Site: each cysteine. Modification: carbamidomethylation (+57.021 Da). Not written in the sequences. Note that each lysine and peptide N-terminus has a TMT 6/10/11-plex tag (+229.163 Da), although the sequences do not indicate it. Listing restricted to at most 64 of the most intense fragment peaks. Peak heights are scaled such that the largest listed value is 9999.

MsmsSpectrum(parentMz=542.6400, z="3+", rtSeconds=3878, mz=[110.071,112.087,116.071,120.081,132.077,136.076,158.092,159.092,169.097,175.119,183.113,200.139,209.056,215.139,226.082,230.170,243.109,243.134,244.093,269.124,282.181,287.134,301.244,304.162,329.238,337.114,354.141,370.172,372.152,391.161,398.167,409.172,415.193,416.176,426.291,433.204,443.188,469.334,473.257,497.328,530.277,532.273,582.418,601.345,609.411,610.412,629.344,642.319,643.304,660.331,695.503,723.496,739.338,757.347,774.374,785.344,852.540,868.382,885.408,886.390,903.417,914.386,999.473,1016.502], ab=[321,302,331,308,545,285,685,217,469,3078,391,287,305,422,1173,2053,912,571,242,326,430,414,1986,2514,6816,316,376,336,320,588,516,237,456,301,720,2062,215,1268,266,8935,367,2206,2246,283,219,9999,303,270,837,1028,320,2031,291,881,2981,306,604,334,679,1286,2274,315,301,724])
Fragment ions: [(610.412, "b4"), (497.328, "b3"), (329.238, "b1"), (175.119, "y1"), (774.374, "y6"), (304.162, "y2"), (903.417, "y7"), (582.418, "a4"), (532.273, "y4"), (433.204, "y3"), (230.170, "whole tag"), (723.496, "b5"), (301.244, "a1"), (886.390, "y7-NH3"), (469.334, "a3"), (226.082, "int. EN-H2O"), (660.331, "y5"), (243.109, "int. NQ"), (757.347, "y6-NH3"), (643.304, "y5-NH3"), (1016.502, "y8"), (426.291, "b2"), (158.092, "y1-NH3"), (885.408, "y7-H2O"), (852.540, "b6"), (243.134, "int. LE"), (169.097, "int. PA"), (415.193, "y3-H2O"), (282.181, "int. PAL"), (215.139, "int. LE-CO"), (287.134, "y2-NH3"), (354.141, "int. ENQ-H2O"), (372.152, "int. ENQ"), (695.503, "a5"), (112.087, "imm(R-NH3)"), (416.176, "y3-NH3"), (999.473, "y8-NH3"), (642.319, "y5-H2O"), (244.093, "int. EN")]
Best match: VPALLENQVEER
Confidence: 0.99
Also possible: none
Mods: only the fixed ones; Elemental formula: C68[13C]4H121N18[15N]O23; Theoretical neutral mass: 1624.8987 Da; Precursor error: -0.3 ppm; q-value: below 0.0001; Protein's organism: Homo sapiens; Observed mass: 1624.898 Da; Residues whose order the peaks leave open: none

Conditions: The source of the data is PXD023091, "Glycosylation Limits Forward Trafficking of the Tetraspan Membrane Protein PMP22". Source species: Homo sapiens. Sample conditions: strain: HEK293; material: cell lysate; treatment: anti-myc co-immunoprecipitation (PMP22 bait); extract: anti-myc immunoprecipitate; method: TMT 6-plex, MudPIT LC-MS/MS. Proteolysis was carried out with trypsin. Frag. method: HCD.